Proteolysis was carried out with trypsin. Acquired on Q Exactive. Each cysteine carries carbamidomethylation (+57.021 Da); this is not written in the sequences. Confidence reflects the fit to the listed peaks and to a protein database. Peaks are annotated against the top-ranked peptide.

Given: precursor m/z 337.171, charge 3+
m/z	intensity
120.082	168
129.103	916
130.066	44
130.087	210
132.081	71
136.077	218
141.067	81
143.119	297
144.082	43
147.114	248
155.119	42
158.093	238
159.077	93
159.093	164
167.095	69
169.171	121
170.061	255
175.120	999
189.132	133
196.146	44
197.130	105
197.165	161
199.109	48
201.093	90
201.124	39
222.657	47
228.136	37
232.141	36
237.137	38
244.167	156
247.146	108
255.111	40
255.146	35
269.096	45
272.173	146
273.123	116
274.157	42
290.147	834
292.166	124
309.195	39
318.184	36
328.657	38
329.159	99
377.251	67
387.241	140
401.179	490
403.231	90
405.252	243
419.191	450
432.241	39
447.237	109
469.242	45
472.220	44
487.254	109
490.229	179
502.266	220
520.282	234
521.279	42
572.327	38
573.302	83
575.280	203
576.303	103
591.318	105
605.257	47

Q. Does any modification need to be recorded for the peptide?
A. No, nothing to report.

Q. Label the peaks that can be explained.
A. 175.120 y1 +R, 290.147 y2 +D, 419.191 y3 +E, 490.229 y4 +A, 605.257 y5 +D, 292.166 b2 +KY, 405.252 b3 +I, 520.282 b4 +D, 591.318 b5 +A, 158.093 y1-NH3, 273.123 y2-NH3, 401.179 y3-H2O, 201.093 y3-H2O²⁺, 472.220 y4-H2O, 274.157 b2-H2O, 387.241 b3-H2O, 502.266 b4-H2O, 573.302 b5-H2O, 136.077 Imm-Y

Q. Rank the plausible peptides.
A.
* KYIDAEDR	0.99

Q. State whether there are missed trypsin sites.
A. The missed-cleavage count is 1, with no cut after K1.

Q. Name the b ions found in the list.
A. b2, b3, b4 and b5.